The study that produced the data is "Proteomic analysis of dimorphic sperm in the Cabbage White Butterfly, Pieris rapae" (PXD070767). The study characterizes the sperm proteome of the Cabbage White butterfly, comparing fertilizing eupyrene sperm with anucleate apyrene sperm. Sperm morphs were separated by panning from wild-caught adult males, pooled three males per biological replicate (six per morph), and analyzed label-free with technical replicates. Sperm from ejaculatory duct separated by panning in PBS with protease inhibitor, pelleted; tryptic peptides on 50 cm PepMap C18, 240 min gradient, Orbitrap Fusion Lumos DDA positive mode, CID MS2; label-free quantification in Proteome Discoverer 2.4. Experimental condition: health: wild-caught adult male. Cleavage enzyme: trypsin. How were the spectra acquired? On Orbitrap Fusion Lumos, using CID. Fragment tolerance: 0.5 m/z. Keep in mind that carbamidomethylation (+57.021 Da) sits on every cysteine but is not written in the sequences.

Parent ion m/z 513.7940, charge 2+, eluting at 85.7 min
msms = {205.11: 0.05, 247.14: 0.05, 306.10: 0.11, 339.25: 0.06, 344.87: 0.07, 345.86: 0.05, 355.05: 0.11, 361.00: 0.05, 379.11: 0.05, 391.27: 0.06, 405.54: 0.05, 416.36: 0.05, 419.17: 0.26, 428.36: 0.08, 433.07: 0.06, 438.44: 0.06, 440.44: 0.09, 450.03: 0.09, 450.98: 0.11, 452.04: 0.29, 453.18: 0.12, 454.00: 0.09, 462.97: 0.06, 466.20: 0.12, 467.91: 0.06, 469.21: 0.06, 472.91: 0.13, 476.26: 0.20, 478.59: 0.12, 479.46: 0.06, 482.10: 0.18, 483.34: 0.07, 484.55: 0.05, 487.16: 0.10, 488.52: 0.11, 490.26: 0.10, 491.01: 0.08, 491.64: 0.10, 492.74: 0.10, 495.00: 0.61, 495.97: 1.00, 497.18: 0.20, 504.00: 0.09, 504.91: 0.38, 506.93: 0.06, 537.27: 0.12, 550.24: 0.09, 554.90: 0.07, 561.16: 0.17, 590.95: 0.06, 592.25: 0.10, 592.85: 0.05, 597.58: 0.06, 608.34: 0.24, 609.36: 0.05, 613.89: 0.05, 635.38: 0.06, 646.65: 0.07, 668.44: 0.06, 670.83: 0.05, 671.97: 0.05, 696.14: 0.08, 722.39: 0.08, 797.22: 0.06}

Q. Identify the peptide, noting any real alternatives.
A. VLPGVAALTDA
Match confidence: 99%

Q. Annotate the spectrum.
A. 205.11 -> y2 +DA, 306.10 -> y3 +T, 419.17 -> y4 +L, 490.26 -> y5 +A, 561.16 -> y6 +A, 466.20 -> b5, 537.27 -> b6 +A, 608.34 -> b7 +A, 339.25 -> a4, 504.91 -> precursor-H2O++, 609.36 -> b7 isotope

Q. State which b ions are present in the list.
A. b5, b6 and b7.

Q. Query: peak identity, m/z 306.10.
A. That peak, m/z 306.10, is y3: the last 3 residues (TDA), charge 1+.

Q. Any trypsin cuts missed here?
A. It has none.

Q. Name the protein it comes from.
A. Phosphoglycerate kinase (PIBRA_LOCUS3460, A0A9P0X7A7, Pieris brassicae), residues 405 to 415 (other genes whose proteins hold it: 1).